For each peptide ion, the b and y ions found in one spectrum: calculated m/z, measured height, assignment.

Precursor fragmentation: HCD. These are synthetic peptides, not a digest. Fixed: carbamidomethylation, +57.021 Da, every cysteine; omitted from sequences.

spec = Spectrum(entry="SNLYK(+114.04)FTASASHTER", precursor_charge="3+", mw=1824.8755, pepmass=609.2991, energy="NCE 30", mz=np.array([175.119,202.082,271.638,304.162,315.166,350.672,394.188,405.209,429.707,480.231,542.268,553.765,629.300,674.834,700.337,720.367,756.365,761.868,787.369,812.908,858.406,959.454,1106.522]), intensity=np.array([10,100,12,4,34,6,18,16,16,18,40,39,34,68,26,9,72,6,52,28,39,42,42]), ion=["y1","b2","y4^2","y2","b3","y6^2","y7^2","y3","y8^2","y9^2","y4","y10^2","y5","y11^2","y6","b5","y12^2","b13^2","y7","y13^2","y8","y9","y10"])

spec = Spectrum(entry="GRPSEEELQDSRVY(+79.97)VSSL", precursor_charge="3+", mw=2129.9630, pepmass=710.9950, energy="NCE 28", mz=np.array([132.102,214.130,219.134,306.166,393.175,449.717,513.746,656.300,692.826,742.360,785.342,863.875,898.427,913.409,956.925,1000.441,1141.512]), intensity=np.array([43,12,67,16,13,17,11,7,25,44,43,100,16,82,39,33,24]), ion=["y1","b2","y2","y3","b7^2","b8^2","b9^2","b6","b12^2","b13^2","b7","b14^2","b8","b15^2","b16^2","b17^2","b10"])

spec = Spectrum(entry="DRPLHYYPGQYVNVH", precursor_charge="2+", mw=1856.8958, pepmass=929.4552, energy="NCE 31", mz=np.array([156.077,255.145,272.135,369.188,468.257,614.299,619.331,695.831,745.365,782.394,802.386,851.920,871.942,913.453,945.458,1227.591,1390.654,1489.722,1603.765,1702.834]), intensity=np.array([100,22,9,24,9,35,12,40,27,13,35,28,17,25,44,6,8,12,13,15]), ion=["y1","y2","b2","y3","y4","b10^2","b5","b11^2","y12^2","b6","b13^2","b14^2","y14^2","y8","b7","b10","b11","y12","b13","b14"])

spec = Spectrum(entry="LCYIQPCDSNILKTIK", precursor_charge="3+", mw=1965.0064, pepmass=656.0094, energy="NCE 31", mz=np.array([147.113,260.197,274.122,361.245,437.185,458.795,489.340,516.308,550.269,596.324,602.424,644.850,678.328,708.879,715.508,765.421,829.551,846.953,916.583,926.968,1031.609,1191.640,1288.693,1416.752]), intensity=np.array([16,7,70,16,48,4,13,2,8,8,16,100,6,6,4,7,4,16,12,7,13,10,70,3]), ion=["y1","y2","b2","y3","b3","y8^2","y4","y9^2","b4","y10^2","y5","y11^2","b5","y12^2","y6","y13^2","y7","y14^2","y8","y15^2","y9","y10","y11","y12"])

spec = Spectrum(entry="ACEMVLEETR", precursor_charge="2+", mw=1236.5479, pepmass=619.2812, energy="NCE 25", mz=np.array([175.119,232.075,276.167,361.118,405.209,492.158,503.747,534.252,583.763,591.227,647.336,704.311,746.404,833.353,877.445,962.396,1006.487]), intensity=np.array([3,64,11,44,15,23,1,36,18,18,88,6,56,3,58,1,100]), ion=["y1","b2","y2","b3","y3","b4","y8^2","y4","y9^2","b5","y5","b6","y6","b7","y7","b8","y8"])

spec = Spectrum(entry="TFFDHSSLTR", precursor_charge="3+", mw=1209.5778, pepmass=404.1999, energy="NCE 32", mz=np.array([175.119,249.123,276.167,350.690,389.251,408.204,476.283,481.738,555.272,563.315,700.374,815.401,962.469]), intensity=np.array([21,8,7,74,8,33,36,41,16,100,29,23,3]), ion=["y1","b2","y2","y6^2","y3","y7^2","y4","y8^2","y9^2","y5","y6","y7","y8"])

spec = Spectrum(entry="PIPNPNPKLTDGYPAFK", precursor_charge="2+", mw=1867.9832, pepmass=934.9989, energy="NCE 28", mz=np.array([147.113,211.144,294.181,365.218,422.240,462.271,618.835,633.336,682.356,724.383,781.404,797.383,829.930,886.473,898.430,1011.515,1139.609,1187.642,1236.662,1350.705,1407.727,1447.758,1561.801,1658.854]), intensity=np.array([2,7,8,1,3,19,4,1,10,30,4,2,100,5,5,4,1,2,13,2,4,12,1,6]), ion=["y1","b2","y2","y3","b4","y4","y11^2","b6","y6","y13^2","y14^2","y7","y15^2","y16^2","y8","y9","y10","b11","y11","y12","b13","y13","y14","y15"])

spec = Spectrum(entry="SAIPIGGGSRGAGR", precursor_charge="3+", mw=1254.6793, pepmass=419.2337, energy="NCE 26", mz=np.array([159.076,272.160,387.702,444.244,492.770,549.312]), intensity=np.array([3,3,14,8,100,5]), ion=["b2","b3","y9^2","y10^2","y11^2","y12^2"])

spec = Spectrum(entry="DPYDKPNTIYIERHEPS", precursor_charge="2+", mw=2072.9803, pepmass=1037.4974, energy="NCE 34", mz=np.array([106.050,203.103,213.087,376.150,469.204,491.177,619.272,625.305,728.365,754.348,792.412,867.432,1030.495,1143.579,1244.627,1358.670,1455.723]), intensity=np.array([5,23,68,100,9,79,11,28,9,16,15,18,39,10,9,7,74]), ion=["y1","y2","b2","b3","y4","b4","b5","y5","y12^2","y6","y13^2","y7","y8","y9","y10","y11","y12"])

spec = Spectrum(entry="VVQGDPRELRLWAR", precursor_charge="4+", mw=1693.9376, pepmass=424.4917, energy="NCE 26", mz=np.array([199.144,327.203,399.572,407.756,456.921,499.251,499.608,532.630,598.854]), intensity=np.array([3,2,100,9,2,2,38,16,1]), ion=["b2","b3","y9^3","y6^2","y11^3","b5","y12^3","y13^3","y9^2"])

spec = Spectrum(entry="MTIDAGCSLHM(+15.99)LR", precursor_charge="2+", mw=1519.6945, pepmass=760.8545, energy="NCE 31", mz=np.array([175.119,233.095,288.203,346.180,435.238,461.206,466.726,495.236,530.755,532.244,572.297,588.268,589.265,644.810,685.381,695.334,772.413,932.444,989.466,1060.503,1086.471,1175.530,1288.614,1389.661]), intensity=np.array([25,95,19,2,28,35,12,18,53,6,56,54,2,58,20,27,40,32,100,55,7,95,26,3]), ion=["y1","b2","y2","b3","y3","b4","y7^2","y8^2","y9^2","b5","y4","y10^2","b6","y11^2","y5","y12^2","y6","y7","y8","y9","b10","y10","y11","y12"])

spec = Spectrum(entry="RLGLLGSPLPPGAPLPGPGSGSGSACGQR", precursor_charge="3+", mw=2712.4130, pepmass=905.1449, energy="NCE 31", mz=np.array([175.119,360.199,397.748,440.298,502.816,520.230,551.343,553.382,560.744,579.853,589.254,591.267,610.404,615.372,637.781,663.898,678.299,694.323,697.436,720.440,735.320,742.849,794.488,822.352,855.405,879.374,903.931,907.572,966.406,1004.625,1023.427,1120.480,1158.699,1177.501,1229.736,1274.554,1387.638,1439.873,1484.691,1593.948,1709.802]), intensity=np.array([3,4,2,2,6,4,1,3,40,4,14,4,2,13,100,8,3,3,9,1,8,3,2,6,2,17,23,72,9,2,10,16,5,14,32,64,3,26,14,2,2]), ion=["y1","y3","b8^2","b4","b10^2","y4","b11^2","b5","y12^2","b12^2","y13^2","y5","b6","b13^2","y14^2","b14^2","y6","y15^2","b7","b15^2","y7","y16^2","b8","y8","y19^2","y9","y20^2","b9","y10","b10","y11","y12","b12","y13","b13","y14","y15","b15","y16","b17","y19"])